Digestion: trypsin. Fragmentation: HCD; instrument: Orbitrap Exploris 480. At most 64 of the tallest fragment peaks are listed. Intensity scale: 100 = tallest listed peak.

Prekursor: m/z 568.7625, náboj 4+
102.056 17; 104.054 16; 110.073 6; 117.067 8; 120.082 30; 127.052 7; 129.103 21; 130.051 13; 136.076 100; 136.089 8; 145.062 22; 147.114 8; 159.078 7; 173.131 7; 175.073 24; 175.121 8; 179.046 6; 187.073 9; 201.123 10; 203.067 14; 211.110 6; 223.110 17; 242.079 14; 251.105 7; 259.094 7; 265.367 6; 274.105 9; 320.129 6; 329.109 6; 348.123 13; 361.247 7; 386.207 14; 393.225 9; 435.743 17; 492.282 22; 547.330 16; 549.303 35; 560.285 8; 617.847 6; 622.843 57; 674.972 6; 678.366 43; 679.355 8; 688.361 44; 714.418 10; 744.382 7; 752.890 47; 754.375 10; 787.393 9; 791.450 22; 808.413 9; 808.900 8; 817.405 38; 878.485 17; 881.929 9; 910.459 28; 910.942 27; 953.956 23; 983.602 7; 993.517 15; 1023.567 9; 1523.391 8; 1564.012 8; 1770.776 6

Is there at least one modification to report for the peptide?
None to report.

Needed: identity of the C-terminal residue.
R, that is, arginine.

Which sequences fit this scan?
DSYSGEEEMFNLVHAMRTR, very strong

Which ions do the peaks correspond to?
- 136.08: immonium Y
- 622.84: y10(2+)
- 752.89: y12(2+)
- 688.36: y11(2+)
- 817.41: y13(2+)
- 549.30: y9(2+)
- 120.08: immonium F
- 175.07: a2
- 953.96: y16(2+)
- 492.28: y8(2+)
- 435.74: y7(2+)
- 223.11: int. SY-CO
- 102.06: immonium E
- 104.05: immonium M
- 203.07: b2
- 386.21: y6(2+)
- 348.12: b3-H2O
- 754.38: y6-NH3
- 187.07: int. GE
- 881.93: y14(2+)
- 808.41: y13-H2O(2+)
- 274.11: int. SGE
- 175.12: y1
- 679.36: y11-H2O(2+)
- 808.90: y13-NH3(2+)
- 159.08: int. GE-CO
- 259.09: int. EE
- 251.11: int. SY
- 744.38: y12-NH3(2+)
- 110.07: immonium H
Further peaks fit a co-eluting peptide: GSDSIMWTLK, 2+, precursor 569.29. Ions: b2 145.06, y1 147.11, y3 361.25, y4 547.33, y5 678.37, y6 791.45, y7 878.49, y8 993.52